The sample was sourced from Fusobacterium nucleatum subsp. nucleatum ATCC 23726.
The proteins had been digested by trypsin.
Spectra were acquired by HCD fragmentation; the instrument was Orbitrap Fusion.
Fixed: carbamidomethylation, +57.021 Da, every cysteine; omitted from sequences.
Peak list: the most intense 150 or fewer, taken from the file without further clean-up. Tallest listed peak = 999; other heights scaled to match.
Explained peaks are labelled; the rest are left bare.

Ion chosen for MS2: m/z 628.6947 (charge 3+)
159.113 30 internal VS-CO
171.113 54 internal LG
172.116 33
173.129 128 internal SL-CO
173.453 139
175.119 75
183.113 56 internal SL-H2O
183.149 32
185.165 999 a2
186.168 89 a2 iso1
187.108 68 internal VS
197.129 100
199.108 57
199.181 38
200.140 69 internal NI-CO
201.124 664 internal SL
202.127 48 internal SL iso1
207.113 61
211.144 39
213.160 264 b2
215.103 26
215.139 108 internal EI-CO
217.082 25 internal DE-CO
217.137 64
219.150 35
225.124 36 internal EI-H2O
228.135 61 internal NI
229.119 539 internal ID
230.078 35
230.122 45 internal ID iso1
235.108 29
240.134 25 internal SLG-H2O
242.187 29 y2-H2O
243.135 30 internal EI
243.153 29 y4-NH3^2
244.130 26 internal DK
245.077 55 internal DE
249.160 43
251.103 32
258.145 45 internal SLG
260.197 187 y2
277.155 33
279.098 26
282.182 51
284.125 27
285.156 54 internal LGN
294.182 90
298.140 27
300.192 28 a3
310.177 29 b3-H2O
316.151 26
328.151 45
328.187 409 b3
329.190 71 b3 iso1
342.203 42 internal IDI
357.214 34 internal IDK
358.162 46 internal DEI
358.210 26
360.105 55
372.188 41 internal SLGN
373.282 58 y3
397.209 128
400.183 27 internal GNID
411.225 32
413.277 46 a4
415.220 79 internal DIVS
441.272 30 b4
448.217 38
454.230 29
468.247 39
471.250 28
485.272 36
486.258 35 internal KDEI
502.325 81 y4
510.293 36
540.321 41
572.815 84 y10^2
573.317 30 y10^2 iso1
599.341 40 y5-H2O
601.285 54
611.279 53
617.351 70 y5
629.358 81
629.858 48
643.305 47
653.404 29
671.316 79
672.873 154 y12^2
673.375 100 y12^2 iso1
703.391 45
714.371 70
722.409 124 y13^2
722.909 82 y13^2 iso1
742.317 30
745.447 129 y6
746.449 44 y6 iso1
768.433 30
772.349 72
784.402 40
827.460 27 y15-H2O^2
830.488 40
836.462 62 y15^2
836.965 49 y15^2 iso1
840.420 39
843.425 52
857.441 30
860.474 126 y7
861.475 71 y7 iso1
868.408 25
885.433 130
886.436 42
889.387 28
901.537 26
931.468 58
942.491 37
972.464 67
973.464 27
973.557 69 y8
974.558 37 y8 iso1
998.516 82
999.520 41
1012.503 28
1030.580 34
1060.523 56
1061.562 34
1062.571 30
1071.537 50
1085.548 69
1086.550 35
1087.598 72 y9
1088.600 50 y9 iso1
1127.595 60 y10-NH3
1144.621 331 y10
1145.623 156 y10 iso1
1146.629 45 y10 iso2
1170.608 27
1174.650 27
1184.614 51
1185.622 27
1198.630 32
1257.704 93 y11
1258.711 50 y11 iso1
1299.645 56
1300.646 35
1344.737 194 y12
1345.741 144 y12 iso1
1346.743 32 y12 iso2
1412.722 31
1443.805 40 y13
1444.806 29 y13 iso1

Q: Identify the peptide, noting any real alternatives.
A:
1. VIDIVSLGNIDKDEILK, 0.99

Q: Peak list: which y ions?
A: y2, y3, y4, y5, y6, y7, y8, y9, y10, y11, y12, y13 and y15.

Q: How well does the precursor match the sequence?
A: Theoretical m/z 628.6945; mass error +0.4 ppm.

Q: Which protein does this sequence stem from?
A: Copper-exporting ATPase (HMPREF0397_0396, D5RB11), residues 472 to 488.

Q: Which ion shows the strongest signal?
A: It is a2 at m/z 185.165: the first 2 residues (VI), charge 1+, minus CO.